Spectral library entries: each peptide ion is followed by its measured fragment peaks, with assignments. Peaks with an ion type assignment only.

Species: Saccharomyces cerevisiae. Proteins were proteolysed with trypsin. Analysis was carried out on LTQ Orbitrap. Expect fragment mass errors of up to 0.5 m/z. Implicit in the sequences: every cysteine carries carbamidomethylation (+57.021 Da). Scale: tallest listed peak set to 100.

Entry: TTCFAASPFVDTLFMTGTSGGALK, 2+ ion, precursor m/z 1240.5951
  (634.28,5) b6-H2O
  (652.39,5) b6
  (690.41,14) y8
  (721.26,9) b7-H2O
  (739.36,9) b7
  (791.42,18) y9
  (922.60,19) y10
  (965.40,15) b9-H2O
  (1064.44,10) b10-H2O
  (1069.55,34) y11
  (1070.60,5) y11 isotope
  (1082.42,6) b10
  (1130.52,6) y22-H2O^2
  (1139.81,7) y22^2
  (1182.44,15) y12
  (1283.56,14) y13
  (1284.63,5) y13 isotope
  (1398.70,32) y14
  (1411.65,5) b13
  (1497.97,8) y15
  (1723.98,10) y17-H2O
  (1741.85,100) y17
  (1742.81,25) y17 isotope
  (1828.75,48) y18
  (1829.95,11) y18 isotope
  (1899.77,19) y19
  (1970.85,8) y20
Certainty: confident, 99%